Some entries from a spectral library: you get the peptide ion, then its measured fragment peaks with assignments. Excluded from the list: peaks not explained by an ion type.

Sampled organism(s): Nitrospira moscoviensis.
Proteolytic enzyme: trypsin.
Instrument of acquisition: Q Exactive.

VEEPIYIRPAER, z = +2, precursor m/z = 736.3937
102.055   5.3 (imm E)
112.087   6.6 (imm R-NH3)
136.075   7.9 (imm Y)
158.092   4.9 (y1-NH3+)
175.118   66.9 (y1+)
183.148   20.8 (internal-PI-CO)
201.122   26.1 (a2+)
211.143   12.0 (internal-PI)
229.117   41.7 (b2+)
259.092   5.1 (internal-EE)
358.160   7.0 (b3+)
374.206   8.4 (internal-PIY)
444.239   3.6 (y7-NH3++)
452.754   5.0 (y7++)
455.219   6.5 (b4+)
472.250   24.6 (y4+)
549.306   10.1 (b9++)
557.819   100.0 (y9++)
611.322   10.2 (y5-NH3+)
613.333   12.5 (y10-H2O++)
622.341   44.9 (y10++)
686.863   6.6 (y11++)
724.408   11.1 (y6-NH3+)
844.457   4.1 (b7+)
887.467   25.8 (y7-NH3+)
1000.544   8.2 (b8+)
1097.599   18.1 (b9+)
1226.633   4.4 (y10-NH3+)
1269.679   5.5 (a11+)
1297.677   12.9 (b11+)
P(correct): 99%